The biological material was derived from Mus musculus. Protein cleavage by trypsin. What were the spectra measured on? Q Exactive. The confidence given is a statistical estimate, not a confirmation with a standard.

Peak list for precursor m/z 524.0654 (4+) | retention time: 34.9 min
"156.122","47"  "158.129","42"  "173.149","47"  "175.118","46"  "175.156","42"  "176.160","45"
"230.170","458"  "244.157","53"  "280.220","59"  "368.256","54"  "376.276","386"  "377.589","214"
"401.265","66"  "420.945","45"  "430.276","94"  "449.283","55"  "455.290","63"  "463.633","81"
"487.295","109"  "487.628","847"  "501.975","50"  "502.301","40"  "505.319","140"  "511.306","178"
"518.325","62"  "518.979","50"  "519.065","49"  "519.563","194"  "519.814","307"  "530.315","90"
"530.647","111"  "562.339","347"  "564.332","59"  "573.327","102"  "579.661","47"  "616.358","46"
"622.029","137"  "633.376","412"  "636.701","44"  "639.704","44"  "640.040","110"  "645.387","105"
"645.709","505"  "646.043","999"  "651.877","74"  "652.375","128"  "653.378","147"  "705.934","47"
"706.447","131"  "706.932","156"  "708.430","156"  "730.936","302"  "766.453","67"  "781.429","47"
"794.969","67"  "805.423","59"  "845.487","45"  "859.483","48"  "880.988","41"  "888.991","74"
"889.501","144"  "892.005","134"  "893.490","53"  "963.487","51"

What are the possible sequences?
* [+229.1629]-K[+229.1629]GK[+229.1629]EASGDAGEK[+229.1629], probability 99%

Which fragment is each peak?
487.628 [b8(3+)], 230.170 [cleaved tag], 633.376 [y4], 376.276 [y1], 562.339 [y3], 519.814 [parent-17(4+)], 730.936 [b8(2+)], 377.589 [b4(3+)], 519.563 [parent-18(4+)], 511.306 [b9(3+)], 505.319 [y2], 530.647 [b10(3+) M+1], 573.327 [b11(3+)], 430.276 [b6(3+)], 530.315 [b10(3+)], 766.453 [b9(2+)], 794.969 [b10(2+)], 401.265 [b5(3+)], 805.423 [y6], 449.283 [b7(3+)], 244.157 [y2-18(2+)], 963.487 [y8], 859.483 [b11(2+)], 616.358 [y4-17]